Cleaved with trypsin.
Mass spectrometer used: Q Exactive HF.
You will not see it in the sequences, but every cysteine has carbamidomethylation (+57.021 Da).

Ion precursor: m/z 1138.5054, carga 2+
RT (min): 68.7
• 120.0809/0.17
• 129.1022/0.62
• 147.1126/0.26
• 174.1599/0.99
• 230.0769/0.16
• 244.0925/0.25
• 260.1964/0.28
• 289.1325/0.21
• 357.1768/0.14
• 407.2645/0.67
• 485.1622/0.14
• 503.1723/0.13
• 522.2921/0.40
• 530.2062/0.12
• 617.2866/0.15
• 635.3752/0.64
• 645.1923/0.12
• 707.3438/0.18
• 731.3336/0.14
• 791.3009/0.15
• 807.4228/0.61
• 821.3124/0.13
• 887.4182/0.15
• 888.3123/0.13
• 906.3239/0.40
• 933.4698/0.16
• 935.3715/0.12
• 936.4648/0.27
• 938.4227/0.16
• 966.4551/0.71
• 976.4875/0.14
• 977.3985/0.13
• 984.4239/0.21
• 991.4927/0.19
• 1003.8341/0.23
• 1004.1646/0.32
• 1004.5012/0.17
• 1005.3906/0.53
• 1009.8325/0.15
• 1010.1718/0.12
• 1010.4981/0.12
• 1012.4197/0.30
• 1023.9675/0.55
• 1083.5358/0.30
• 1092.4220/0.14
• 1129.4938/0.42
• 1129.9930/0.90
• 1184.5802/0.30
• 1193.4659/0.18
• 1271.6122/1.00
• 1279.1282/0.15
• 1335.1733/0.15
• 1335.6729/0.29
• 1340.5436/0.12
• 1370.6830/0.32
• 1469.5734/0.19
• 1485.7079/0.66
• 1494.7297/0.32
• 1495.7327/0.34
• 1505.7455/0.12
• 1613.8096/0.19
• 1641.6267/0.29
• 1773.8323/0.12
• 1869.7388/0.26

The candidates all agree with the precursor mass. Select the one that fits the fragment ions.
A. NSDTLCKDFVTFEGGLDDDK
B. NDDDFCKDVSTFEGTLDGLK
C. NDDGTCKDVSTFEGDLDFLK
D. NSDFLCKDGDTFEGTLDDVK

C.

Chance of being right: 99%
Fragment assignments:
120.0809,imm F
129.1022,y1-H2O
147.1126,y1
230.0769,b2
260.1964,y2
289.1325,internal-CK
407.2645,y3
485.1622,b5-H2O
503.1723,b5
522.2921,y4
635.3752,y5
645.1923,b6-H2O
791.3009,b7
807.4228,y7
821.3124,b15++
887.4182,y15++
888.3123,b8-H2O
906.3239,b8
935.3715,b17++
936.4648,y8
966.4551,y17++
977.3985,a9
1005.3906,b9
1023.9675,y18++
1083.5358,y9
1092.4220,b10
1129.4938,p-H2O++
1129.9930,p-NH3++
1184.5802,y10
1193.4659,b11
1271.6122,y11
1340.5436,b12
1370.6830,y12
1469.5734,b13
1485.7079,y13
1613.8096,y14
1641.6267,b15
1773.8323,y15
1869.7388,b17